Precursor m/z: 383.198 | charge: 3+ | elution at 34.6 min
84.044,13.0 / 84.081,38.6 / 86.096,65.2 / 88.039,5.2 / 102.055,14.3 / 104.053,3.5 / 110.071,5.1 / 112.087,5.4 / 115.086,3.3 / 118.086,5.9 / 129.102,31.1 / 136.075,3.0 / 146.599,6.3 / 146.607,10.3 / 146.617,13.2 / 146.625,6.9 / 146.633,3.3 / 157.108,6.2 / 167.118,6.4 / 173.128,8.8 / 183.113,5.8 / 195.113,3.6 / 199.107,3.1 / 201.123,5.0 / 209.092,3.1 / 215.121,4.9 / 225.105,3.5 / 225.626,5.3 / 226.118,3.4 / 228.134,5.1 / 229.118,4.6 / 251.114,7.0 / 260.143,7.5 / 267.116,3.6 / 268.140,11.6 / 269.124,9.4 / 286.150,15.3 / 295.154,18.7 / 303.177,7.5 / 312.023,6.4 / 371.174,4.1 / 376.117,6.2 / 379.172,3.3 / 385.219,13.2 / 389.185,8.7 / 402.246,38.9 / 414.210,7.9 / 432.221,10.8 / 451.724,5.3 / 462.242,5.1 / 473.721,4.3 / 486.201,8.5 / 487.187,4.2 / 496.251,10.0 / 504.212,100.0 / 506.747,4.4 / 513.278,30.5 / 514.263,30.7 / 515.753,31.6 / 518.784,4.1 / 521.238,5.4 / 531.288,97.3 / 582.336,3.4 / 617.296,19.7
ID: KMEDIERQV [confident, 99%]
PTMs: none
Formula: C47H82N14O17S
Cleavages seen: 7 of 8
Observed mass: 1146.572 Da
Order not fixed by the main ion series: K1-M2
Peak assignments: b4 = 504.212, y4 = 531.288, Imm-L/I = 86.096, y3 = 402.246, Imm-K-NH3 = 84.081, b8++ = 515.753, y4-NH3 = 514.263, y4-H2O = 513.278, b5 = 617.296, int(ER) = 286.150, Imm-E = 102.055, y3-NH3 = 385.219, Imm-E-H2O = 84.044, int(ER-H2O) = 268.140, b3 = 389.185, b4-H2O = 486.201, int(ERQ) = 414.210, b2 = 260.143, int(MED) = 376.117, y1 = 118.086, Imm-R-NH3 = 112.087, b7++ = 451.724, Imm-D = 88.039, y2-H2O = 228.134, y2-NH3 = 229.118, b8-H2O++ = 506.747, b4-NH3 = 487.187, b3-H2O = 371.174, Imm-M = 104.053

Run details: The sample was prepared from Homo sapiens. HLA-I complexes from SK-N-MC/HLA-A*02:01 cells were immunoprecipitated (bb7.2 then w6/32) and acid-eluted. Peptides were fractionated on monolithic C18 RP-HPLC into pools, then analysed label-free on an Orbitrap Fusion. Experimental condition: run type: fraction series; strain: SK-N-MC expressing HLA-A*02:01; material: cells; health: Ewing sarcoma; treatment: interferon gamma; dose: 100 IU/mL; time: 24 h; extract: HLA class I peptides (bb7.2 immunoprecipitation); fraction: 3. Which protease was used? None; the peptides were measured undigested. Spectra were recorded on Orbitrap Fusion using HCD fragmentation.